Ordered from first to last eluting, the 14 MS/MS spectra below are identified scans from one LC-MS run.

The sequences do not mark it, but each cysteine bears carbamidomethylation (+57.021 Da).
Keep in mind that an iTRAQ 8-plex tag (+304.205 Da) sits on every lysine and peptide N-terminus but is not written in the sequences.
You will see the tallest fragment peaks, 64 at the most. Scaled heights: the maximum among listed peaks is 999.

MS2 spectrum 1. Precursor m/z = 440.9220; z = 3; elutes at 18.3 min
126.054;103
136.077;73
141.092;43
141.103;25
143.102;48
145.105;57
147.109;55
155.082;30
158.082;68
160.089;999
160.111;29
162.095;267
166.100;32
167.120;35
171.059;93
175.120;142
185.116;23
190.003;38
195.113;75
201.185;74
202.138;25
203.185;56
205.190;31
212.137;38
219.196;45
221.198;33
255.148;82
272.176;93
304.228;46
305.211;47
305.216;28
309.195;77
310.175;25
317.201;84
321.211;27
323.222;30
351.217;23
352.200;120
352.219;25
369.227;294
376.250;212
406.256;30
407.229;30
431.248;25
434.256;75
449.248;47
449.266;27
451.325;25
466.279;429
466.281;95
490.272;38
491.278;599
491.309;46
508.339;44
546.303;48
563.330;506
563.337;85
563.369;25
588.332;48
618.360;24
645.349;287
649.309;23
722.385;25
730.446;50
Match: ADPGIPPPPR
How sure: very high, 99%
Alternatives: none
Modifications: only the fixed ones | Chemical formula: C53[13C]7H97N16[15N]O16 | Organism: Mus musculus | Order taken from the database: none
Interpreted peaks:
int. PG	155.082
int. PP-CO	167.120
y1	175.120
y3++	185.116
int. PP	195.113
y2-NH3	255.148
y2	272.176
whole tag	305.211
y3-H2O	351.217
y3-NH3	352.200
y3	369.227
b1	376.250
y8-NH3++	407.229
y4-NH3	449.248
y4	466.279
b2	491.278
y5-NH3	546.303
y5	563.330
b3	588.332
b4	645.349

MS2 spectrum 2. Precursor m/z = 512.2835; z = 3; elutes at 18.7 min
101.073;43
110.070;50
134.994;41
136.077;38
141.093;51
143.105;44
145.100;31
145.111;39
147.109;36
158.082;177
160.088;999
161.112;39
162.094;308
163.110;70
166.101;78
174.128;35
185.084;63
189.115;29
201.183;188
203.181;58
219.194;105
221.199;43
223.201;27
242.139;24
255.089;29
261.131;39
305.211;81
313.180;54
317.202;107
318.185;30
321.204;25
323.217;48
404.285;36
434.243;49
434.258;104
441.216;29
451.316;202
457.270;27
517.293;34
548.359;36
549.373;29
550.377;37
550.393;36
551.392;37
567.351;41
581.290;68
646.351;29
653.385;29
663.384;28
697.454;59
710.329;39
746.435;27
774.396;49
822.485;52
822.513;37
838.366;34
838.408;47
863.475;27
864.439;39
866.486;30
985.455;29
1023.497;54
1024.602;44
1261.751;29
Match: EM[Oxidation]EQFVK
How sure: high, 90%
Alternatives: none
Modifications: oxidation on M2 | Chemical formula: C54[13C]14H111N15[15N]2O20S | Organism: Mus musculus | Order taken from the database: none
Interpreted peaks:
whole tag	305.211
b1	434.258
y1	451.316
b2-CH4SO	517.293
y2	550.393
b2	581.290
y3	697.454
b3	710.329
b4-CH4SO	774.396
b4	838.408
b5	985.455

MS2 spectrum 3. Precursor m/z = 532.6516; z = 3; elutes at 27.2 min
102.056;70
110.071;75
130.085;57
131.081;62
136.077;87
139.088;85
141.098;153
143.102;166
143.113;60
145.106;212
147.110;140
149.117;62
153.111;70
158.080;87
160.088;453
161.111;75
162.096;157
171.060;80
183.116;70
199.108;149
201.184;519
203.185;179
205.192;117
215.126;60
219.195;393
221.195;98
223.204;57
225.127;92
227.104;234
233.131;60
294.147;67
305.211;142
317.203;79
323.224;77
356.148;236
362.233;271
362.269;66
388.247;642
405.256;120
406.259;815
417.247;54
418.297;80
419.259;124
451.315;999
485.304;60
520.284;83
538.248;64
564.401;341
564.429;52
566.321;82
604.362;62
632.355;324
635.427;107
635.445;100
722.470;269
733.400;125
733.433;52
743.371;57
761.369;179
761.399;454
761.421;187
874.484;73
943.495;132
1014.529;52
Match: TPEELSAIK
How sure: very high, 99%
Alternatives: none
Modifications: only the fixed ones | Chemical formula: C57[13C]14H122N16[15N]2O22 | Organism: Mus musculus | Order taken from the database: P2-E3
Interpreted peaks:
Imm-E	102.056
whole tag	305.211
int. PEE	356.148
b1	406.259
y1	451.315
b2-H2O	485.304
y2	564.401
a3	604.362
b3	632.355
y3	635.445
y4	722.470
a4	733.400
b4	761.399
b5	874.484
b6-H2O	943.495
b7-H2O	1014.529

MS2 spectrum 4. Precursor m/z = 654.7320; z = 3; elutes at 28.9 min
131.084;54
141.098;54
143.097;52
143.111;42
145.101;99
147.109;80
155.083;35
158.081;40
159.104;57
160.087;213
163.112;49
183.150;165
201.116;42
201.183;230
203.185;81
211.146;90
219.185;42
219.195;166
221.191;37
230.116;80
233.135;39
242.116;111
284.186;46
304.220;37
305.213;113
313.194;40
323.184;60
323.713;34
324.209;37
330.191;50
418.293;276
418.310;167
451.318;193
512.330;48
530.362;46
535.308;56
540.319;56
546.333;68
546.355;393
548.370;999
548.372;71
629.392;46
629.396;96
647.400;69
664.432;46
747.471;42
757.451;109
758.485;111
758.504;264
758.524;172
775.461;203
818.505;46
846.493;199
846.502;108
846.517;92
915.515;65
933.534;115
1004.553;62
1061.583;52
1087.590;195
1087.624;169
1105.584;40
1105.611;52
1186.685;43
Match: LQTQASATVPIPK
How sure: very high, 99%
Alternatives: none
Modifications: only the fixed ones | Chemical formula: C74[13C]14H152N22[15N]2O25 | Organism: Mus musculus | Order taken from the database: P10-I11
Interpreted peaks:
int. PI-CO	183.150
int. PI	211.146
whole tag	305.213
b1	418.293
y1	451.318
y2-H2O	530.362
b2	546.355
y2	548.370
b3-H2O	629.392
b3	647.400
b4-H2O	757.451
y4	758.504
b4	775.461
a5	818.505
b5	846.502
b6-H2O	915.515
b6	933.534
b7	1004.553
b8-H2O	1087.590
b8	1105.611
b9-H2O	1186.685

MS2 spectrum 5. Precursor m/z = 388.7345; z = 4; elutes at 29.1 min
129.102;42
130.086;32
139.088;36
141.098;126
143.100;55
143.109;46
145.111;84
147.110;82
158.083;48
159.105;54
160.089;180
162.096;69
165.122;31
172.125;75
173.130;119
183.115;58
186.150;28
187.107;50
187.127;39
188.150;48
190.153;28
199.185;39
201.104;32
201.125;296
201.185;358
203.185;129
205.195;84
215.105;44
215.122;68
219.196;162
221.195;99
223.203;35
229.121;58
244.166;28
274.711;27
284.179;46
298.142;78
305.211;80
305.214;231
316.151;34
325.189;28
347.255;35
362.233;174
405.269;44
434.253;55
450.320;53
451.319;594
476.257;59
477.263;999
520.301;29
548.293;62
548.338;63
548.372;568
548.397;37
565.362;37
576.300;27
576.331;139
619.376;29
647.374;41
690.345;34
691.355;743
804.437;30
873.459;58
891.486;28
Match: GDVDISLPK
How sure: very high, 99%
Alternatives: none
Modifications: only the fixed ones | Chemical formula: C55[13C]14H118N16[15N]2O21 | Organism: Mus musculus | Order taken from the database: none
Interpreted peaks:
int. IS-CO	173.130
int. IS-H2O	183.115
int. DV-CO	187.107
int. IS	201.125
int. DV	215.105
int. DI	229.121
int. DIS-H2O	298.142
whole tag	305.214
int. DIS	316.151
b1	362.233
y1	451.319
b2	477.263
a3	548.338
y2	548.372
b3	576.331
b4	691.355
b5	804.437
b6-H2O	873.459
b6	891.486

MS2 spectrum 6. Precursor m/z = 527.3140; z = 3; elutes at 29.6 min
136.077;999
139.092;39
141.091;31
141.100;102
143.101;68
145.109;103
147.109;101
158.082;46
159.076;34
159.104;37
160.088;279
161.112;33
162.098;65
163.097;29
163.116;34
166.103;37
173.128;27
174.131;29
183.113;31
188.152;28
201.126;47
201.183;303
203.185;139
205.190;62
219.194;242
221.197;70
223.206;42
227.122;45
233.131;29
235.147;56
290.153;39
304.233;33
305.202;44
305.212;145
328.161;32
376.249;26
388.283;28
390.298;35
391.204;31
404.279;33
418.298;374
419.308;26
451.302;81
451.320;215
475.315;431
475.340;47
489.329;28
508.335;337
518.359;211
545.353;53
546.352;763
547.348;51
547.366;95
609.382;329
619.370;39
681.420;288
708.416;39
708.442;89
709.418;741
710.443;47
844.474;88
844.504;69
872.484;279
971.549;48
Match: LGAYYVTGK
How sure: very high, 99%
Alternatives: none
Modifications: only the fixed ones | Chemical formula: C60[13C]14H118N16[15N]2O19 | Organism: Mus musculus | Order taken from the database: none
Interpreted peaks:
Imm-Y	136.077
int. TG	159.076
y3++	305.202
whole tag	305.212
a1	390.298
b1	418.298
y1	451.320
b2	475.315
y2	508.335
a3	518.359
b3	546.352
y3	609.382
a4	681.420
y4	708.442
b4	709.418
b5	872.484
b6	971.549

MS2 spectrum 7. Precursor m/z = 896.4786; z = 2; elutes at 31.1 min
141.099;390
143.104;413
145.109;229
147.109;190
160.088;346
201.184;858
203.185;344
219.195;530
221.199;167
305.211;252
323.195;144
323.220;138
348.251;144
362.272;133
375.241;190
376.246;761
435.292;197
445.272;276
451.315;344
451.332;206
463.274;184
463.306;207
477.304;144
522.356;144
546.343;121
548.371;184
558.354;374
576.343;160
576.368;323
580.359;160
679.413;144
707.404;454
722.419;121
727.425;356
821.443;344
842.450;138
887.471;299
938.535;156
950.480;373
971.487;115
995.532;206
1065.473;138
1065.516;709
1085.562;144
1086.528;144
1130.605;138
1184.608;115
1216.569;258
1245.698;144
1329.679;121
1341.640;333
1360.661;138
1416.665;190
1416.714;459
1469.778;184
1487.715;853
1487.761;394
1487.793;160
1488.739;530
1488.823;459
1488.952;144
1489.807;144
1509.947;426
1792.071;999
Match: ASLMNEDFEK
How sure: high, 90%
Alternatives: none
Modifications: only the fixed ones | Chemical formula: C64[13C]14H126N18[15N]2O25S | Organism: Mus musculus | Order taken from the database: none
Interpreted peaks:
whole tag	305.211
a1	348.251
b1	376.246
a2	435.292
b2-H2O	445.272
y1	451.315
b2	463.274
a3	548.371
b3-H2O	558.354
b3	576.368
y2	580.359
b4	707.404
y3	727.425
b5	821.443
y4	842.450
precursor-H2O++	887.471
b6	950.480
y5	971.487
b7	1065.516
y6	1085.562
y7	1216.569
y8	1329.679
b9	1341.640
y9	1416.714

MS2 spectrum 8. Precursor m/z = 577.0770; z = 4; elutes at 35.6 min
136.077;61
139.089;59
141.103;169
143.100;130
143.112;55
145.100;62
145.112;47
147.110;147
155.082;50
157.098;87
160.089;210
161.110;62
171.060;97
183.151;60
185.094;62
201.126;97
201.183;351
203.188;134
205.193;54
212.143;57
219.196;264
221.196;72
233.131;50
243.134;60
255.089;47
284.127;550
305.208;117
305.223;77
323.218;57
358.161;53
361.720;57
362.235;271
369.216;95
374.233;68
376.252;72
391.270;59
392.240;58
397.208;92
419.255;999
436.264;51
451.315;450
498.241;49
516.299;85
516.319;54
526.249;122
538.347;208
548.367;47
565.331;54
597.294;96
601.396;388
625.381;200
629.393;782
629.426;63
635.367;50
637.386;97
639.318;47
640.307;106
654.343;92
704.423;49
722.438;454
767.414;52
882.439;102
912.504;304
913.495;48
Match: GGPIPADLEAASSLPSSK
How sure: very high, 99%
Alternatives: none
Modifications: only the fixed ones | Chemical formula: C87[13C]14H169N25[15N]2O33 | Organism: Mus musculus | Order taken from the database: P5-D7, L8-L14
Interpreted peaks:
int. GP	155.082
int. LE	243.134
int. DLE	358.161
y4++	361.720
b1	362.235
int. IPAD	397.208
b2	419.255
y1	451.315
b3	516.299
int. PADLE	526.249
y2	538.347
a4	601.396
y3	625.381
b4	629.393
y4-H2O	704.423
y4	722.438
b7	912.504

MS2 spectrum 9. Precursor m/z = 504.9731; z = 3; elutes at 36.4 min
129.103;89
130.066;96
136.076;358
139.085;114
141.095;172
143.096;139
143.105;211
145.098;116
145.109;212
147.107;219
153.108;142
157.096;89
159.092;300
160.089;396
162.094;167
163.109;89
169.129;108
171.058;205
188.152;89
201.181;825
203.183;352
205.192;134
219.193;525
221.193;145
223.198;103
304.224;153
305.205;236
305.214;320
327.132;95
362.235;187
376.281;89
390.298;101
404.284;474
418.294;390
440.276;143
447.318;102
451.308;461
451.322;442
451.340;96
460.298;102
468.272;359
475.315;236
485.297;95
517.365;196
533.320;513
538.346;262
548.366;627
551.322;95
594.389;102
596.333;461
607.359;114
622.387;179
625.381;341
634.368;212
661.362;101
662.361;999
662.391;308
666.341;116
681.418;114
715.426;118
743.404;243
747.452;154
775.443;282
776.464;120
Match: VEEILSSK
How sure: very high, 99%
Alternatives: none
Modifications: only the fixed ones | Chemical formula: C53[13C]14H117N15[15N]2O21 | Organism: Mus musculus | Order taken from the database: none
Interpreted peaks:
a1	376.281
b1	404.284
y1	451.322
b2	533.320
y2	538.346
y3-H2O	607.359
y3	625.381
a3	634.368
b3	662.361
a4	747.452
b4	775.443

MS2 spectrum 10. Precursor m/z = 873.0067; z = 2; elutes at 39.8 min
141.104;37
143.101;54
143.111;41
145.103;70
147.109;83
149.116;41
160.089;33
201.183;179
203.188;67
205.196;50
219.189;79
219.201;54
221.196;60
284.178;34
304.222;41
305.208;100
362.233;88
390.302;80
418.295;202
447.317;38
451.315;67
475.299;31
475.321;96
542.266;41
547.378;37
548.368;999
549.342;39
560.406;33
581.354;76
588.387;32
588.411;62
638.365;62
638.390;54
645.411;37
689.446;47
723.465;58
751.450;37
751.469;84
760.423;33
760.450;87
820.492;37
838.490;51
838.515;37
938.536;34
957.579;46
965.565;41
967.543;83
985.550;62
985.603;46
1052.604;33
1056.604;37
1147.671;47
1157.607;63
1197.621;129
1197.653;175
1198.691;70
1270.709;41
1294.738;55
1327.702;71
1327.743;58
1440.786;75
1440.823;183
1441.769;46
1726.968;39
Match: IYGISFPDPK
How sure: high, 90%
Alternatives: none
Modifications: only the fixed ones | Chemical formula: C69[13C]14H129N17[15N]2O21 | Order taken from the database: P7-D8
Interpreted peaks:
whole tag	305.208
a1	390.302
b1	418.295
y1	451.315
y2	548.368
b2	581.354
b3	638.390
a4	723.465
b4	751.469
y4	760.450
b5-H2O	820.492
b5	838.490
b6-H2O	967.543
b6	985.550
b8	1197.653
y9	1327.702

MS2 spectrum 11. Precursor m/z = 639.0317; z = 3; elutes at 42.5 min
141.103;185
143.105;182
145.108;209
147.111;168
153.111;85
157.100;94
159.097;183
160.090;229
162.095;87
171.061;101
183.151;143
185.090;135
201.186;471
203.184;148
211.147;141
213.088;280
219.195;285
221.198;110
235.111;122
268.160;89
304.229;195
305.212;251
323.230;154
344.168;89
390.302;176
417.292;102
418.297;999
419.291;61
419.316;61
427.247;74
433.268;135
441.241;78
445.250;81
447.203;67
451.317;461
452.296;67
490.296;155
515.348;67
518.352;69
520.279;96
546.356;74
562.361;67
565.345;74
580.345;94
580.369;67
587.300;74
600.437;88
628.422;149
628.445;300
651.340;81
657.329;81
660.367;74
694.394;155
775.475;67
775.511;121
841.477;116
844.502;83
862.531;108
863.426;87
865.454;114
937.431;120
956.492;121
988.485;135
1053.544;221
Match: IPLFSPDFNEK
How sure: very high, 99%
Alternatives: none
Modifications: only the fixed ones | Chemical formula: C76[13C]14H139N19[15N]2O24 | Organism: Mus musculus | Order taken from the database: none
Interpreted peaks:
whole tag	305.212
a1	390.302
b1	418.297
y1	451.317
b2	515.348
y2-H2O	562.361
y2	580.369
a3	600.437
b3	628.422
y3	694.394
b4	775.511
y4	841.477
b5	862.531
y5	956.492
y6	1053.544

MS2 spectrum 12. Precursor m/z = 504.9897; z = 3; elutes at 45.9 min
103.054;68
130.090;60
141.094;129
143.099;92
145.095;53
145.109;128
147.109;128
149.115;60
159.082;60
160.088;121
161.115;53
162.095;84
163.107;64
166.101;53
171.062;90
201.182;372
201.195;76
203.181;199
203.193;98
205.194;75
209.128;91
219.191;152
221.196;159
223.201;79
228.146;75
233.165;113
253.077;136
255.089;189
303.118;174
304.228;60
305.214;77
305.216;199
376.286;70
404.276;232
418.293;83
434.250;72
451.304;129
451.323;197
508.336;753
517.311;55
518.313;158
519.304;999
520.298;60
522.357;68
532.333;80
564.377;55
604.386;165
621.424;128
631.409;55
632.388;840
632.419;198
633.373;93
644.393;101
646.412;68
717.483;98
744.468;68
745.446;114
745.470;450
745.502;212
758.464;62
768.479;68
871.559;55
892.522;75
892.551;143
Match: VDLLFLGK
How sure: very high, 99%
Alternatives: none
Modifications: only the fixed ones | Chemical formula: C58[13C]14H121N15[15N]2O17 | Order taken from the database: none
Interpreted peaks:
a1	376.286
b1	404.276
y1	451.323
y2	508.336
b2	519.304
a3	604.386
y3	621.424
b3	632.388
b4	745.470
y4	768.479
b5	892.551

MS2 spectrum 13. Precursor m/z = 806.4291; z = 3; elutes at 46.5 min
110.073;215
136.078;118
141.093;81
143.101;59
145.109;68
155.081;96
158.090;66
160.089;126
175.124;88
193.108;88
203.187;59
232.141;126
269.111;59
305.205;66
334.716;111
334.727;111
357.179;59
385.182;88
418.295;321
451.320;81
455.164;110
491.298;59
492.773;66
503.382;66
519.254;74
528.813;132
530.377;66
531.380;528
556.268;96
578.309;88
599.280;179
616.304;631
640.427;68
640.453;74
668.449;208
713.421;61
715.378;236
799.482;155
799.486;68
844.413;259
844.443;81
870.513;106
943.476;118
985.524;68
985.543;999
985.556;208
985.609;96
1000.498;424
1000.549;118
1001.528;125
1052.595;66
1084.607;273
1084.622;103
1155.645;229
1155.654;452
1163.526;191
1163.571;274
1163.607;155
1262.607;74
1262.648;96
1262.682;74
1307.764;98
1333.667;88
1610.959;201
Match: LLHMADVAVYGVEVPGTEGR
How sure: very high, 99%
Alternatives: none
Modifications: only the fixed ones | Chemical formula: C100[13C]7H173N28[15N]O32S | Organism: Mus musculus | Order taken from the database: G16-E18, G19-R20
Interpreted peaks:
Imm-H	110.073
Imm-Y	136.078
int. PG	155.081
y1-NH3	158.090
y2	232.141
b3++	334.727
int. ADVA	357.179
b1	418.295
a2	503.382
y5	519.254
b2	531.380
y6-NH3	599.280
y6	616.304
a3	640.453
b3	668.449
y7	715.378
b4	799.482
y8	844.413
b5	870.513
y9	943.476
b6	985.543
y10	1000.498
b7	1084.607
b8	1155.654
y11	1163.571
y12	1262.648
y13	1333.667

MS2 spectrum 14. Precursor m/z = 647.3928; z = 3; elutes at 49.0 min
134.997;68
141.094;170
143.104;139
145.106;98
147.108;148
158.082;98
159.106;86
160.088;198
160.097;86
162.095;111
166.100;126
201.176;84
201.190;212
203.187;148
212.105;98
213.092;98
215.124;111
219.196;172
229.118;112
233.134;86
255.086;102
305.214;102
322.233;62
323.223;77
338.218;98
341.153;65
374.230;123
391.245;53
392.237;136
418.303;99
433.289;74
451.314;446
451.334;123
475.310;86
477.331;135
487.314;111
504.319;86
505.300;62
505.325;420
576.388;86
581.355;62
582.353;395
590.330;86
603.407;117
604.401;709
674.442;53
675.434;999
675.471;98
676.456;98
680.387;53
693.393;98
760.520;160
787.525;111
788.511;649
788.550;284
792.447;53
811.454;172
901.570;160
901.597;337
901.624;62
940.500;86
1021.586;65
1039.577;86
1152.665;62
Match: SLVALLVETQMK
How sure: very high, 99%
Alternatives: none
Modifications: only the fixed ones | Chemical formula: C73[13C]14H154N20[15N]2O24S | Order taken from the database: T9-Q10
Interpreted peaks:
int. VE	229.118
b1	392.237
y1	451.314
a2	477.331
b2-H2O	487.314
b2	505.325
a3	576.388
y2	582.353
b3	604.401
b4	675.434
y3-NH3	693.393
a5	760.520
b5	788.511
y4	811.454
b6	901.597
y5	940.500
y6	1039.577
y7	1152.665

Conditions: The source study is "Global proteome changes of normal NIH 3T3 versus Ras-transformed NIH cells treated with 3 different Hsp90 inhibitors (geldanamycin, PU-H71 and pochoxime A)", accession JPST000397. Organism of origin: Mus musculus. Sample details: material: cultured fibroblast cells; time: 24 h treatment; medium: DMEM with 10% fetal bovine serum; mixed in run: normal NIH-3T3 and Ras-transformed NIH-3T3 cells treated with vehicle (DMSO), geldanamycin, PU-H71 or pochoxime A. Digested with trypsin. The mass spectrometer was TripleTOF 5600.